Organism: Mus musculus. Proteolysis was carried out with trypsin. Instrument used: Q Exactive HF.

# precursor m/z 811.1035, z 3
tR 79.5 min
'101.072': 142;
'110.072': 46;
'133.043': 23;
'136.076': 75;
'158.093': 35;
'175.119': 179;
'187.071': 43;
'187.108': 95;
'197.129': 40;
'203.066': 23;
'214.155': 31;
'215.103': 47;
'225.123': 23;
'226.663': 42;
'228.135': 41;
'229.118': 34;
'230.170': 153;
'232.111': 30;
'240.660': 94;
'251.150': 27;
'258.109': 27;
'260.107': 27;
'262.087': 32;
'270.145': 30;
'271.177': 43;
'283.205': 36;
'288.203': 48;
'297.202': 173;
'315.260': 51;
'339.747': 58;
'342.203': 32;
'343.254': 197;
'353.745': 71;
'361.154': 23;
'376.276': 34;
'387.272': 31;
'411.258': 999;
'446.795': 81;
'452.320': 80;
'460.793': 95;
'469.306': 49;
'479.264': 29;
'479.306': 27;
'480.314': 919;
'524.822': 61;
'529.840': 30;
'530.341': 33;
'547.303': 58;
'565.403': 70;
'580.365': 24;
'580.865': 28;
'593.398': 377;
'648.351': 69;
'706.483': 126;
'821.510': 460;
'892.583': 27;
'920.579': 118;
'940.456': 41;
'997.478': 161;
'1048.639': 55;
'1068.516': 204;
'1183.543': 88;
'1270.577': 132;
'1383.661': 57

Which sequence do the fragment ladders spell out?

Converting the precursor at m/z 811.1035 (3+) to neutral mass gives 2430.289 Da.

y ions read from the C-terminal end; the starting point is water plus a proton (19.018):
y1 175.119: +156.101 = R
y2 288.203: +113.084 = L/I
y3 387.272: +99.069 = V
y4 547.303: +160.031 = C(+57.02)
y5 648.351: +101.048 = T
y7 940.456: +292.105 = a gap that may be E + Y (this step gives no order)
y8 997.478: +57.022 = G
y9 1068.516: +71.038 = A
y10 1183.543: +115.027 = D
y11 1270.577: +87.034 = S
y12 1383.661: +113.084 = L/I
Step from the last y ion to MH+: 1047.63 = an unassigned stretch

b series, reading in from the N-terminus, initial value a proton (1.007):
b1 343.254: +342.247 = L/I with the terminal +229.16
b2 480.314: +137.060 = H
b3 593.398: +113.084 = L/I
b4 706.483: +113.085 = L/I
b5 821.510: +115.027 = D
b6 920.579: +99.069 = V
b7 1048.639: +128.060 = Q

That gives [TMT6plex]-LHLLDVQLSDAG[292.105]TC[Carbamidomethyl]VLR; these steps do not settle the rest. Leu and Ile weigh the same, so both are written L.

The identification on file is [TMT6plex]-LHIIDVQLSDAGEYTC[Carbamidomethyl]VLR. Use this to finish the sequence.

292.105: EY, 292.106 by calculation
Peptide mass: 2430.278 Da (calculated).

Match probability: 99%
Marked peaks: 175.119 is y1+ +R; 288.203 is y2+ +L; 387.272 is y3+ +V; 547.303 is y4+ +C[Carbamidomethyl]; 648.351 is y5+ +T; 940.456 is y7+ +EY; 997.478 is y8+ +G; 1068.516 is y9+ +A; 1183.543 is y10+ +D; 1270.577 is y11+ +S; 1383.661 is y12+ +L; 343.254 is b1+ +[TMT6plex]-L; 480.314 is b2+ +H; 240.660 is b2++; 593.398 is b3+ +I; 297.202 is b3++; 706.483 is b4+ +I; 353.745 is b4++; 821.510 is b5+ +D; 411.258 is b5++; 920.579 is b6+ +V; 460.793 is b6++; 1048.639 is b7+ +Q; 524.822 is b7++; 158.093 is y1-NH3+; 271.177 is y2-NH3+; 315.260 is a1+; 452.320 is a2+; 565.403 is a3+; 892.583 is a6+; 187.071 is internal DA; 187.108 is internal DV-CO; 203.066 is internal SD; 215.103 is internal DV; 228.135 is internal VQ; 229.118 is internal ID; 232.111 is internal C[Carbamidomethyl]V-CO; 251.150 is internal HI; 258.109 is internal AGE; 260.107 is internal C[Carbamidomethyl]V; 262.087 is internal TC[Carbamidomethyl]; 342.203 is internal IID; 361.154 is internal TC[Carbamidomethyl]V; 479.264 is internal HIID; 101.072 is immonium Q; 110.072 is immonium H; 133.043 is immonium C(cam); 136.076 is immonium Y; 230.170 is intact tag